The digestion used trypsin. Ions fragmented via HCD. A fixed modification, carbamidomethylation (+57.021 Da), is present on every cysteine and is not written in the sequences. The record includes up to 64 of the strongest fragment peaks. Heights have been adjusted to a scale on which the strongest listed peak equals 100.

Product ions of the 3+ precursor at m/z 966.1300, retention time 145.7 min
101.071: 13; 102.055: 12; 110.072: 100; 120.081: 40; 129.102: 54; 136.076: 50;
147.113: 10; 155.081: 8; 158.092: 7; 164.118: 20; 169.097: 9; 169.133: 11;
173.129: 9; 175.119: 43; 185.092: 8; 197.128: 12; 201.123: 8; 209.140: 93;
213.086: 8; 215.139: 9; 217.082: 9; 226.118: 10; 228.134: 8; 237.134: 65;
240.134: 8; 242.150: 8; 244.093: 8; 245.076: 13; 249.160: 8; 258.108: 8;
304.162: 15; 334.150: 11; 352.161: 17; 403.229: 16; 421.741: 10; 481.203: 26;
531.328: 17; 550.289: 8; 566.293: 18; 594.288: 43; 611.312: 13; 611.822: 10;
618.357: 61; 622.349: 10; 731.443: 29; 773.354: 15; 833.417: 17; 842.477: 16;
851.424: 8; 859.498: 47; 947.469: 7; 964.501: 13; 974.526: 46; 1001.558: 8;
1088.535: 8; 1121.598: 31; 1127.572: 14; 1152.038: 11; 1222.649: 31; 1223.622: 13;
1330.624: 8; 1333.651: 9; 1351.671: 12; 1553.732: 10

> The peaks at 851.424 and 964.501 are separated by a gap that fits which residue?
The gap amounts to 113.077; the matching residue is leucine or isoleucine (L/I) at residue mass 113.084.

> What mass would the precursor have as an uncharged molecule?
It comes to 2895.368 Da, via (m/z − 1.00728) × 3.

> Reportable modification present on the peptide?
No reportable modification.

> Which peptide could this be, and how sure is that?
#1 HVDEIKELYSESDETFDQISKVER [0.99]

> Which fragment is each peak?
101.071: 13 imm Q; 102.055: 12 imm E; 110.072: 100 imm H; 120.081: 40 imm F; 129.102: 54 ?; 136.076: 50 imm Y;
147.113: 10 ?; 155.081: 8 ?; 158.092: 7 y1-NH3; 164.118: 20 ?; 169.097: 9 ?; 169.133: 11 ?;
173.129: 9 internal-IS-CO; 175.119: 43 y1; 185.092: 8 ?; 197.128: 12 ?; 201.123: 8 internal-IS; 209.140: 93 a2;
213.086: 8 ?; 215.139: 9 ?; 217.082: 9 internal-SE; 226.118: 10 ?; 228.134: 8 ?; 237.134: 65 b2;
240.134: 8 ?; 242.150: 8 internal-QI; 244.093: 8 internal-DQ; 245.076: 13 internal-DE; 249.160: 8 ?; 258.108: 8 ?;
304.162: 15 y2; 334.150: 11 b3-H2O; 352.161: 17 b3; 403.229: 16 y3; 421.741: 10 y7-NH3++; 481.203: 26 b4;
531.328: 17 y4; 550.289: 8 ?; 566.293: 18 a5; 594.288: 43 b5; 611.312: 13 ?; 611.822: 10 y10++;
618.357: 61 y5; 622.349: 10 ?; 731.443: 29 y6; 773.354: 15 b13++; 833.417: 17 b7-H2O; 842.477: 16 y7-NH3;
851.424: 8 b7; 859.498: 47 y7; 947.469: 7 ?; 964.501: 13 b8; 974.526: 46 y8; 1001.558: 8 ?;
1088.535: 8 ?; 1121.598: 31 y9; 1127.572: 14 b9; 1152.038: 11 ?; 1222.649: 31 y10; 1223.622: 13 ?;
1330.624: 8 y22++; 1333.651: 9 ?; 1351.671: 12 y11; 1553.732: 10 y13

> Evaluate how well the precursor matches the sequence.
Using the theoretical m/z of 966.1331, one obtains an error of -3.2 ppm.

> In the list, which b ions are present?
b2, b3, b4, b5, b7, b8, b9 and b13.

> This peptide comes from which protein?
Multimerin-2 (MMRN2, Q9H8L6), residues 408 to 431.

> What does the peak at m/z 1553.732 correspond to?
m/z 1553.732 is identified as y13, representing the last 13 residues (SDETFDQISKVER), charge 1+.